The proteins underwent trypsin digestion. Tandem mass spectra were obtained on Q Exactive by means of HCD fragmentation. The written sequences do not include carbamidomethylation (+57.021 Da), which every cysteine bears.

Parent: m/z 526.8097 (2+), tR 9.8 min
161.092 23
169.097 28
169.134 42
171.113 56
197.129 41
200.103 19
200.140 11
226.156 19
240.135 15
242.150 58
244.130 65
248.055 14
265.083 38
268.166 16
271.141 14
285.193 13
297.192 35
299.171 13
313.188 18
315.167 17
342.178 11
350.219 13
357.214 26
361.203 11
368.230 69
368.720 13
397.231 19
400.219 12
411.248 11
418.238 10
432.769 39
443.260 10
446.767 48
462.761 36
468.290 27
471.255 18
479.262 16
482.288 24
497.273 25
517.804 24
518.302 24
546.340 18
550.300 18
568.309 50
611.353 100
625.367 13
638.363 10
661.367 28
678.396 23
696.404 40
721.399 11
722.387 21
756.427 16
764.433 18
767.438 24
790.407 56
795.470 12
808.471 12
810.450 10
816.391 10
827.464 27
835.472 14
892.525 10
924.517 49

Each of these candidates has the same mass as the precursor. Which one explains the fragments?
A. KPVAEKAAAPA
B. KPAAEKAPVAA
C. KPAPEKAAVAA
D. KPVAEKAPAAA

B, i.e. KPAAEKAPVAA.

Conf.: 99%
Peak assignments: 368.23 (b4+); 242.15 (y3-H2O+); 568.31 (int PAAEKA); 924.52 (y10+); 446.77 (b9++); 696.40 (b7+); 462.76 (y10++); 297.19 (b3+); 827.46 (y9+); 357.21 (y4+); 497.27 (b5+); 518.30 (precursor-NH3++); 482.29 (b10++); 517.80 (precursor-H2O++); 678.40 (b7-H2O+); 161.09 (y2+); 397.23 (b8++); 226.16 (b2+); 313.19 (b6++); 479.26 (b5-H2O+); 756.43 (y8+); 268.17 (int APV); 240.14 (b5-H2O++); 625.37 (b6+); 350.22 (b4-H2O+); 400.22 (int AAEK); 892.53 (b9+)